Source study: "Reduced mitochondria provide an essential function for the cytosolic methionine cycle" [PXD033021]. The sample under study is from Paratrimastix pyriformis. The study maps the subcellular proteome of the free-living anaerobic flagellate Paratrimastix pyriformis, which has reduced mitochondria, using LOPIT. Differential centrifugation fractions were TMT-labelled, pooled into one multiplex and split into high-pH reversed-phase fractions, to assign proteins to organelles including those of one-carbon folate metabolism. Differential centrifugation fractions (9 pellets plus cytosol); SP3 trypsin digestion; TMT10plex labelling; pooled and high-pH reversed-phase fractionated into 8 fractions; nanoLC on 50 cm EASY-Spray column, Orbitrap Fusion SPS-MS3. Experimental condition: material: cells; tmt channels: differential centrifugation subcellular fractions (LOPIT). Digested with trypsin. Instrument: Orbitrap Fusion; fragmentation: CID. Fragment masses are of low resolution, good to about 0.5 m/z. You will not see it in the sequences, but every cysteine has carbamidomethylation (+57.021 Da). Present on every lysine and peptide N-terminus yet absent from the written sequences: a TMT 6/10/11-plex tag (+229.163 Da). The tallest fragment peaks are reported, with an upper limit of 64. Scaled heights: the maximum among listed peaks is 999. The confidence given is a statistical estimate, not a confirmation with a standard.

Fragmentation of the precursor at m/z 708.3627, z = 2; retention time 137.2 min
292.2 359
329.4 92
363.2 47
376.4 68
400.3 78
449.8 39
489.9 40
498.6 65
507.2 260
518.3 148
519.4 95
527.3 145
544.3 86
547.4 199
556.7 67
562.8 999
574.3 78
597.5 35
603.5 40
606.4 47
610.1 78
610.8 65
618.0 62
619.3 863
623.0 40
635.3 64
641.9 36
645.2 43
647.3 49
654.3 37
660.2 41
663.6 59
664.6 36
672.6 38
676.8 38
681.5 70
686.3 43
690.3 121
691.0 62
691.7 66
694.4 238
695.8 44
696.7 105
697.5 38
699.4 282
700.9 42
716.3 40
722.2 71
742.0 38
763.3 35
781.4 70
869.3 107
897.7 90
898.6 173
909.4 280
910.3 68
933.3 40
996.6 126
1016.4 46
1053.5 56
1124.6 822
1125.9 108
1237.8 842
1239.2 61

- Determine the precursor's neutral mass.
  Neutral mass: 1414.711 Da; formula: (m/z − 1.00728) × 2.

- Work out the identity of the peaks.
  292.2 -> y2 +LC | 363.2 -> y3 +A | 507.2 -> y5 +SG | 635.3 -> y6 +Q | 869.3 -> y8 +FS | 1016.4 -> y9 +F | 329.4 -> b1 +V | 400.3 -> b2 +A | 547.4 -> b3 +F | 694.4 -> b4 +F | 781.4 -> b5 +S | 909.4 -> b6 +Q | 996.6 -> b7 +S | 1053.5 -> b8 +G | 1124.6 -> b9 +A | 1237.8 -> b10 +L | 699.4 -> prec-H2O 2+ | 910.3 -> b6 M+1

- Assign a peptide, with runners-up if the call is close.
  1) VAFFSQSGALC (high, 99%)

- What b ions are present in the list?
  b1, b2, b3, b4, b5, b6, b7, b8, b9 and b10.

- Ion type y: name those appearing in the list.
  y2, y3, y5, y6, y8 and y9.

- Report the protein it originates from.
  Acetyl-CoA synthetase (PAPYR_1269, A0ABQ8UX06), residues 288 to 298.